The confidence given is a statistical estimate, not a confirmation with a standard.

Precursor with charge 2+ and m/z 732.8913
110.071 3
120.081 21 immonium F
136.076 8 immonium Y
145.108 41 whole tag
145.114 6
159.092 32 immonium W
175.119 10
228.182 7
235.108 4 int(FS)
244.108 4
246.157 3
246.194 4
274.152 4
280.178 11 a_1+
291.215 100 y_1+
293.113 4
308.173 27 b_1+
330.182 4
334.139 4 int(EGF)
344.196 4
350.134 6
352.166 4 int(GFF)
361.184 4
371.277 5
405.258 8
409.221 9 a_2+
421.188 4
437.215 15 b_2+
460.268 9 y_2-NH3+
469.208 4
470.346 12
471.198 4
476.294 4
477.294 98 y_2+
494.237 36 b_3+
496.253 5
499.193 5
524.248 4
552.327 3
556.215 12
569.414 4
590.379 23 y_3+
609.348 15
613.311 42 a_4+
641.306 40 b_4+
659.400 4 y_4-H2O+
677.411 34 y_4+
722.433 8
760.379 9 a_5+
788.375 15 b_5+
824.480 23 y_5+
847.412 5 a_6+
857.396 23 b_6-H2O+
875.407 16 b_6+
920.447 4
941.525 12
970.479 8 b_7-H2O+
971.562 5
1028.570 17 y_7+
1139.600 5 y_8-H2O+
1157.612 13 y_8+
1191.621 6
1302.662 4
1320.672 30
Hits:
  (+144.10)-YEGFFSLWK(+144.10): 99%
Modifications: an iTRAQ 4-plex tag on the N-terminus and an iTRAQ 4-plex tag on K9 | Formula: C68[13C]6H101N13[15N]2O16 | Calculated monoisotopic mass: 1463.7693 Da | Precursor mass error: -0.8 ppm | Bond coverage: 8 of 8 | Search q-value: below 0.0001 | Protein match: Mitochondrial 2-oxoglutarate/malate carrier protein (Slc25a11, Q9CR62) | Position in protein: 272-280 | Residues whose order the peaks leave open: none

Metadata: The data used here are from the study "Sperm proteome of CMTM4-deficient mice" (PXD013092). The sample was taken from Mus musculus. Cmtm4 knockout mice made by CRISPR-Cas9 show male infertility. Sperm proteins from pooled knockout and wild-type mice were compared by iTRAQ-labelled quantitative proteomics. Sample conditions: material: sperm; itraq mix: Cmtm4 knockout and wild type. The protease used was trypsin. The mass spectrometer used for acquisition was Q Exactive.